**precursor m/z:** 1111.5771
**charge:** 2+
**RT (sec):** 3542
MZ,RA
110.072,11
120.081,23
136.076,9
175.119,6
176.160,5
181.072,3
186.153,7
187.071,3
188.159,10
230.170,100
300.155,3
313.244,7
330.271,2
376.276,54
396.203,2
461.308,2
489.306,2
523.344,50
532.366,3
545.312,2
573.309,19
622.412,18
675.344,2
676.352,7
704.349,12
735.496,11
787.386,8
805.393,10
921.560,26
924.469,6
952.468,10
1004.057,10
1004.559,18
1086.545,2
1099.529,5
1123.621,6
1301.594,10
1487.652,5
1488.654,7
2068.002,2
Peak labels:
376.276	y1+ +K(+229.16)
523.344	y2+ +F
622.412	y3+ +V
735.496	y4+ +L
921.560	y6+ +GE
1123.621	y8+ +SD
573.309	b2+ +(+229.16)-DK(+100.02)
704.349	b3+ +M
805.393	b4+ +T
952.468	b5+ +F
1099.529	b6+ +F
1301.594	b8+ +SD
1487.652	b10+ +GE
787.386	b4-H2O+
545.312	a2+
676.352	a3+
924.469	a5+
187.071	internal GE
300.155	internal GEL
120.081	Imm-F
230.170	whole tag
1488.654	b10+ 13C
Peptide call: (+229.16)-DK(+100.02)MTFFSDGELVFK(+229.16) (confidence 0.90)
Modified residues: a TMT 6/10/11-plex tag on the N-terminus, succinylation on K2 and a TMT 6/10/11-plex tag on K14
Precursor mass error: +0.6 ppm
Share of listed intensity explained: 79%
Bonds covered: 10 of 13
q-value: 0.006
Source protein: Sarcalumenin (Srl, Q7TQ48)
Location: 355-368
Taxon: Mus musculus
Observed mass: 2221.140 Da
Order not shown by the fragments: D1-K2, S7-D8, G9-E10

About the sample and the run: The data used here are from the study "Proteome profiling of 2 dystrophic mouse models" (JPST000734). The sample material stems from Mus musculus. Recorded for this sample: strain: C57BL/6 background; material: tibialis anterior muscle; health: mixed: healthy and Duchenne muscular dystrophy models; multiplexed genotypes: wild type, mdx, mdx52 (3 mice each); fraction: IEF fraction 10. The sample was digested using trypsin. Fragmentation was carried out by HCD, with Q Exactive as the instrument.